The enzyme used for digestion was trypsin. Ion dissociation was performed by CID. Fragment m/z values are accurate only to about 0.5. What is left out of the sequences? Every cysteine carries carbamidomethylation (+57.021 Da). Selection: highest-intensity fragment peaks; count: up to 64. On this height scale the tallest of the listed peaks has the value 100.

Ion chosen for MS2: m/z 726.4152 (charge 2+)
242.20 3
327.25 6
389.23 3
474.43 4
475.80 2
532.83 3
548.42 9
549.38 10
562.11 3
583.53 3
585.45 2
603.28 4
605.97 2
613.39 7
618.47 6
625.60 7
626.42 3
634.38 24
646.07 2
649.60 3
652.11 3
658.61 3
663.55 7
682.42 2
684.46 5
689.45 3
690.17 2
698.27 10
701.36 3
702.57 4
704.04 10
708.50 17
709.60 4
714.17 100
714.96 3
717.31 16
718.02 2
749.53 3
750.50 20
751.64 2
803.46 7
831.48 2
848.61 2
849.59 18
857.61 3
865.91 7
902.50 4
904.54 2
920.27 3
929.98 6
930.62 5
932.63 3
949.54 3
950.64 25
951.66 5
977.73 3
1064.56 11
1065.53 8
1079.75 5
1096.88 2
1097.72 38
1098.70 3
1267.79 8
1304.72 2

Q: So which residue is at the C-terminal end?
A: Arginine (R).

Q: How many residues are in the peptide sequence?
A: A total of 13 residues.

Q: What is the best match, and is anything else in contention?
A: ALGIFTVSDHILR[+10.0083]
Match confidence: 0.99

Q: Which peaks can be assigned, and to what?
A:
548.42  y4
663.55  y5
750.50  y6
849.59  y7
950.64  y8
1097.72  y9
549.38  y9 2+
605.97  y10 2+
242.20  b3
702.57  b7
904.54  b9
831.48  y7-H2O
932.63  y8-H2O
1079.75  y9-H2O
585.45  b6-H2O
684.46  b7-H2O
327.25  a4
474.43  a5
634.38  y11 2+ or b12 2+
717.31  parent-H2O 2+
751.64  y6 M+1
951.66  y8 M+1
1098.70  y9 M+1